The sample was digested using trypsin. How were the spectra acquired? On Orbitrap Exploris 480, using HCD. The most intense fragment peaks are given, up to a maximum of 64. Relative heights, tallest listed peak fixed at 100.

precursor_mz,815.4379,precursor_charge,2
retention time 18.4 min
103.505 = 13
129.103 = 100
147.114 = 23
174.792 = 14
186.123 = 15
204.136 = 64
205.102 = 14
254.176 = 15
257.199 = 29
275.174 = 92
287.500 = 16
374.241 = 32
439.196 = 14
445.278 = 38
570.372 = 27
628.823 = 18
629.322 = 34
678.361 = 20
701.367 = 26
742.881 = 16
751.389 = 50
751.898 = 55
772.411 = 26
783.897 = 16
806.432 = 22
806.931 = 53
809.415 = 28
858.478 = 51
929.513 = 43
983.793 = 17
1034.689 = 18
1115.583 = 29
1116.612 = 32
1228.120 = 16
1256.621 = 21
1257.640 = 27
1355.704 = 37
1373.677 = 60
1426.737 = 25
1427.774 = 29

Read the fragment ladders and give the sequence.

The precursor ion at m/z 815.4379 carries charge 2+, so its neutral mass is 1628.861 Da.

y ladder as read from the C-terminus, with water plus a proton (19.018) as the base:
y1 147.114: +128.096 = K
y2 204.136: +57.022 = G
y3 275.174: +71.038 = A
y4 374.241: +99.067 = V
y5 445.278: +71.037 = A
y? 858.478: +413.200 = a stretch that the mass alone does not identify
y? 929.513: +71.035 = A
y? 1115.583: +186.070 = W
y? 1373.677: +258.094 = tentatively E + E
What is left from the last y ion to MH+: 256.19 = tentatively K + K

b ladder as read from the N-terminus, with a proton (1.007) as the base:
b2 257.199: +256.192 = tentatively K + K
b? 701.367: +444.168 = a stretch that the mass alone does not identify
b? 772.411: +71.044 = A
b? 1256.621: +484.210 = a stretch that the mass alone does not identify
b? 1355.704: +99.083 = V
b? 1426.737: +71.033 = A
Difference between MH+ less water and the last b ion: 185.12 = a gap that could be G + K

Combined: (256.192 Da)(258.094 Da)WA(413.200 Da)AVAGK. These steps give only the mass of each gap.

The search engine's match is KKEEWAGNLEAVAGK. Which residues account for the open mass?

256.192: KK, 256.190 by calculation
258.094: EE, 258.085 by calculation
413.200: GNLE, 413.191 by calculation
The whole peptide comes to 1628.852 Da, against 1628.861 measured.

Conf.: 0.99
Assigned peaks:
y1-H2O 129.103
y3 275.174
y2 204.136
y13 1373.677
p-NH3++ 806.931
y9 858.478
y14++ 751.389
y10 929.513
y5 445.278
b12 1355.704
y4 374.241
b2 257.199
y11 1115.583
b6 772.411
b5 701.367
b13 1426.737
y1 147.114
p-H2O++ 806.432
b11 1256.621
b12++ 678.361
b11++ 628.823
y14-NH3++ 742.881
y2-H2O 186.123